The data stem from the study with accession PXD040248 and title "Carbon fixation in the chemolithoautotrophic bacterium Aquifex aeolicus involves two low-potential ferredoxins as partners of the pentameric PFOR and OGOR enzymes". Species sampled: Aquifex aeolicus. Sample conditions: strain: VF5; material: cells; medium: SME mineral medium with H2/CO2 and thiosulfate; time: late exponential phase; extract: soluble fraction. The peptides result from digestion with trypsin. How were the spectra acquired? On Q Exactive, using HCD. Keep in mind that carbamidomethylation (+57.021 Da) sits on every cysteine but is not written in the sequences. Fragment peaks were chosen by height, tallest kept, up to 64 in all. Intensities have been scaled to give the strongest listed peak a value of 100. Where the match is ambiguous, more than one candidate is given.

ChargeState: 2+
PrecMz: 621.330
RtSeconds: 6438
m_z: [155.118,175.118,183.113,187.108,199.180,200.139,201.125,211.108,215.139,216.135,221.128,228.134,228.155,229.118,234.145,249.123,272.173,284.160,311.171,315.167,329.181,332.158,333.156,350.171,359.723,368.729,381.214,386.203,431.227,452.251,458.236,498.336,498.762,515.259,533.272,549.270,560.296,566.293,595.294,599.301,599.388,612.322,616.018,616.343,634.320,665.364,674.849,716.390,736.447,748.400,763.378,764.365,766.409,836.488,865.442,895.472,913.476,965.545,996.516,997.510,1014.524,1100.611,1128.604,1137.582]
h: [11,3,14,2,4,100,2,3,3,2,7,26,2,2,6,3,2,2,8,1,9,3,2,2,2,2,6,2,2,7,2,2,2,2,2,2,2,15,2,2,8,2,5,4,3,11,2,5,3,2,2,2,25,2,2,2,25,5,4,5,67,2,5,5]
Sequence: NITFTVNAFSK (confidence 0.99)
Theoretical neutral mass: 1240.6452 Da
Explained intensity: 78%
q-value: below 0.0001
Organism: Aquifex aeolicus
Neutral mass: 1240.645 Da
Residues the ladder does not order: N1-I2, S10-K11
Marked peaks:
- int. TV-H2O, 183.113
- a2, 200.139
- int. TV, 201.125
- b2-NH3, 211.108
- int. IT, 215.139
- y2-H2O, 216.135
- int. TF-CO, 221.128
- b2, 228.134
- y2, 234.145
- int. TF, 249.123
- b3-H2O, 311.171
- int. TVN, 315.167
- b3, 329.181
- int. TFT-H2O, 332.158
- int. NAF, 333.156
- int. TFT, 350.171
- y3, 381.214
- int. TVNA, 386.203
- y4, 452.251
- b4-H2O, 458.236
- y9-H2O(2+), 498.762
- y5-NH3, 549.270
- y5, 566.293
- p-H2O(2+), 612.322
- y6, 665.364
- y7-H2O, 748.400
- y7, 766.409
- y8-H2O, 895.472
- y8, 913.476
- y9-H2O, 996.516
- y9, 1014.524
Looks chimeric with: LGGRPILEEYHTLIPR (3+, m/z 622.02): y1 175.118, y2 272.173, y4 498.336, y5 599.388, y6 736.447, b9 965.545, b10 1128.604